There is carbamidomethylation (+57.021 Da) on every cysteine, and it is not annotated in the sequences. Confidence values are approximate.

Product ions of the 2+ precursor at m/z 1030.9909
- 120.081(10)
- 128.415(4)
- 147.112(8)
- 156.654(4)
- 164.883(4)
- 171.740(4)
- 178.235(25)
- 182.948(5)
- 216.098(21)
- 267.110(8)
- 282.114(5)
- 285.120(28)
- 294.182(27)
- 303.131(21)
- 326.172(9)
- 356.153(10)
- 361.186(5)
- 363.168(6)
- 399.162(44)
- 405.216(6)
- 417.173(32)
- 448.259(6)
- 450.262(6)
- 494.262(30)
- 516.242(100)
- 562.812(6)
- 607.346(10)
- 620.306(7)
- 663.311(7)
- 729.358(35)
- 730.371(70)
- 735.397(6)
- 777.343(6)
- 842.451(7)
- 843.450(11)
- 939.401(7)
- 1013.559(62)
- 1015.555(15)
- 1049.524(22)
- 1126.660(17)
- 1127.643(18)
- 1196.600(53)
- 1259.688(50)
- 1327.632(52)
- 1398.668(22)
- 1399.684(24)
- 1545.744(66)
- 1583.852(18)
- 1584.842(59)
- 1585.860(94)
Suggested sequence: (+43.01)-ATSNVFAMFDQAQIAEFK [fairly high, 85%]
PTMs: carbamylation on the N-terminus
Monoisotopic mass: 2059.9673 Da
Explained intensity: 49%
Bonds covered: 13 of 17
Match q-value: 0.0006
Species: Spodoptera frugiperda
Neutral mass: 2059.967 Da
Labelled peaks:
y1: 147.112
y2: 294.182
y4: 494.262
y5: 607.346
y6: 735.397
y9: 1049.524
y10: 1196.600
y11: 1327.632
y12: 1398.668
y13: 1545.744
b2: 216.098
b3: 303.131
b4: 417.173
b5: 516.242
b6: 663.311
y3-H2O: 405.216
b3-H2O: 285.120
b4-H2O: 399.162
int NVF: 361.186
imm(F): 120.081

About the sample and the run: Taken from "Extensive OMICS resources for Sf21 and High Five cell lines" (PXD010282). The study covers Spodoptera frugiperda and Trichoplusia ni. The sample: strain: High Five; material: cells; extract: tryptic peptides, high pH reversed-phase prefractionated; method: MaxQuant Andromeda peak list, HCD FTMS. The protein sample was treated with trypsin for digestion. The software merged each recognised isotope cluster into one peak at charge 1.